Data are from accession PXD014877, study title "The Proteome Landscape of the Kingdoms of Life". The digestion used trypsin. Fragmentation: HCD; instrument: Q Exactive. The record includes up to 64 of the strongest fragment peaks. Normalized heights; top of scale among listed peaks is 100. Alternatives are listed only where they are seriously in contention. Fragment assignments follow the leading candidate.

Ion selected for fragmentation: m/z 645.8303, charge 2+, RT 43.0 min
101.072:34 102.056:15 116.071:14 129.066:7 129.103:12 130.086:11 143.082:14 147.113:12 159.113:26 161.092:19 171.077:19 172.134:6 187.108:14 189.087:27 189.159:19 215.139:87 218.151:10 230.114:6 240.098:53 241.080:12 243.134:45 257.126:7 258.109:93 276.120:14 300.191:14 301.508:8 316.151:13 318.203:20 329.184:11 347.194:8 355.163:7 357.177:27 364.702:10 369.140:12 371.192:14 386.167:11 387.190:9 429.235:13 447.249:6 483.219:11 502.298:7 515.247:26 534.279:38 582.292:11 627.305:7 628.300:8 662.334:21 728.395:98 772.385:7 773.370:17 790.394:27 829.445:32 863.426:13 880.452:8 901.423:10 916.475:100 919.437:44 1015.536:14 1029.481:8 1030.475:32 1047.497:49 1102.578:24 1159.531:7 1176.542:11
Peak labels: 101.072: imm(Q) | 102.056: imm(E) | 129.103: y(1)-H2O | 130.086: y(1)-NH3 | 147.113: y(1) | 161.092: a(2) | 171.077: b(2)-H2O | 189.087: b(2) | 258.109: b(3)-H2O | 276.120: b(3) | 355.163: PEQ internal | 357.177: b(4)-H2O | 364.702: y(6)++ | 386.167: EQQ internal | 483.219: PEQQ internal | 502.298: y(4) | 582.292: PEQQV internal | 728.395: y(6) | 829.445: y(7) | 916.475: y(8) | 1015.536: y(9) | 1102.578: y(10)
Peptide call: STSVSTPEQQVK
Confidence: 99%
Other possibilities: nothing close
Formula: C53H91N15O22
Calculated mass: 1289.6463 Da
Precursor error: -0.2 ppm
Bond coverage: 7 of 11
Protein match: Heterochromatin protein 1-binding protein 3 (HP1BP3, Q5ZM33)
Protein positions: 248-259
Protein's organism: Gallus gallus
Order not fixed by the main ion series: S1-T2, P7-E8, Q9-V11